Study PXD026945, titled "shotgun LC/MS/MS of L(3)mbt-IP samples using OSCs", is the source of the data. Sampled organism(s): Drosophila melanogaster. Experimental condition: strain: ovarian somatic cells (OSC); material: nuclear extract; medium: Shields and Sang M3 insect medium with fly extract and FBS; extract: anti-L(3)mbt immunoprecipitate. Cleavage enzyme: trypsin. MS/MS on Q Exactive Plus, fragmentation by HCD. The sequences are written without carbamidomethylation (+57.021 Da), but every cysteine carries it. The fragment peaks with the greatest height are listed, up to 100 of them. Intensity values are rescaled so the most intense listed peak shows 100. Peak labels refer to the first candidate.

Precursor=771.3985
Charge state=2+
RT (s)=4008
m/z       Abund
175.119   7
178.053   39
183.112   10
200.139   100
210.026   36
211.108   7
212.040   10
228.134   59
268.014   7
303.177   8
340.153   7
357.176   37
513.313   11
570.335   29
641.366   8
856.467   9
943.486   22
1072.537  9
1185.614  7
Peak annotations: 175.119 (y1), 303.177 (y2), 513.313 (y4), 570.335 (y5), 641.366 (y6), 856.467 (y8), 943.486 (y9), 1072.537 (y10), 1185.614 (y11), 228.134 (b2), 357.176 (b3), 211.108 (b2-NH3), 340.153 (b3-NH3), 200.139 (a2)
Leading candidate: NIELESNTAGPIQR
Reliability: 99%
Mods: none
Calculated monoisotopic mass: 1540.7845 Da
Precursor error: -1.4 ppm
Share of listed intensity explained: 76%
Bonds covered: 10 of 13
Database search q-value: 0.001
Neutral mass: 1540.782 Da